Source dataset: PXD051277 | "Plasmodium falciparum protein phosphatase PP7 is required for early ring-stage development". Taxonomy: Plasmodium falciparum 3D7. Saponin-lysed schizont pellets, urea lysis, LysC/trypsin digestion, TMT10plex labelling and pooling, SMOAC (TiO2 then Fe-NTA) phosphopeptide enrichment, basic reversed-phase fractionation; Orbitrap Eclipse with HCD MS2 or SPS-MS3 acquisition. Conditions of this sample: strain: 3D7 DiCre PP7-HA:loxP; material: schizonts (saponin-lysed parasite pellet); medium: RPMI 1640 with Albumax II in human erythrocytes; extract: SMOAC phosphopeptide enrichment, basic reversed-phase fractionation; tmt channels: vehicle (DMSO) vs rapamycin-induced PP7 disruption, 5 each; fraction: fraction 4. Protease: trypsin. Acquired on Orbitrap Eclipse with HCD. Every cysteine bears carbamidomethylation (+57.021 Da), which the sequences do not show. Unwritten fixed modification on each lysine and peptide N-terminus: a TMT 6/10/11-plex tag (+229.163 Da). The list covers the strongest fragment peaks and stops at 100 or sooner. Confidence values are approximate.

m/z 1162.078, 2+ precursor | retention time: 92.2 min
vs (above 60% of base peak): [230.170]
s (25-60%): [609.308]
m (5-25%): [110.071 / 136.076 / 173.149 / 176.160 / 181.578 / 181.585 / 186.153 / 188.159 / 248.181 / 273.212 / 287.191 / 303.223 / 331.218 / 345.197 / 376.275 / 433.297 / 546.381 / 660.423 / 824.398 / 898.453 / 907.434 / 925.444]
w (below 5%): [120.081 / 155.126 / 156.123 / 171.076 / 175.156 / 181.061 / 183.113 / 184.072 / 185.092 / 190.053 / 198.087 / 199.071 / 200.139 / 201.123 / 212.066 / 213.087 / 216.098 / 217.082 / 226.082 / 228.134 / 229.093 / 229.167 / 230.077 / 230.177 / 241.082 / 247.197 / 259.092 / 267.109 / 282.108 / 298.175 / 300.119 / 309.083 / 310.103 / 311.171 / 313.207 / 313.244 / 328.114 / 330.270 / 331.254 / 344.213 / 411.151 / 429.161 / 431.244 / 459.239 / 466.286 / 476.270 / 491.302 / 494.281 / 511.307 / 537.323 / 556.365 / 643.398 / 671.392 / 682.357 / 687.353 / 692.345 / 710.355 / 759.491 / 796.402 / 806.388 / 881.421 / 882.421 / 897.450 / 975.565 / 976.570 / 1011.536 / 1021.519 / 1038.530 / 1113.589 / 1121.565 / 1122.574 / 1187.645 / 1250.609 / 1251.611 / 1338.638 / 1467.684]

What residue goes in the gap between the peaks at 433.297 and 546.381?
Taking the difference yields 113.084, in agreement with leucine or isoleucine (L/I), residue mass 113.084.

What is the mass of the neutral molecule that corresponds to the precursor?
The expression (m/z − 1.00728) × 2 evaluates to 2322.141 Da.

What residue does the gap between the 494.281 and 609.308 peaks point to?
For a gap of 115.027, the match is aspartate (D), with residue mass 115.027.

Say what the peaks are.
- 376.28: y1
- 433.30: y2
- 546.38: y3
- 660.42: y4
- 759.49: y5
- 975.57: y7
- 331.22: b1
- 494.28: b2
- 609.31: b3
- 710.36: b4
- 824.40: b5
- 925.44: b6
- 1038.53: b7
- 643.40: y4-NH3
- 1187.65: y9-H3PO4
- 476.27: b2-H2O
- 692.35: b4-H2O
- 806.39: b5-H2O
- 907.43: b6-H2O
- 1121.57: b8-H3PO4
- 1250.61: b9-H3PO4
- 303.22: a1
- 466.29: a2
- 682.36: a4
- 796.40: a5
- 897.45: a6
- 136.08: imm(Y)
- 230.17: tag ion
- 898.45: a6 M+1
- 976.57: y7 M+1
- 1122.57: b8-H3PO4 M+1
- 1251.61: b9-H3PO4 M+1

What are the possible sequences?
TYDTNTIT[Phospho]ESEVNIGK
Estimated confidence: high, 98%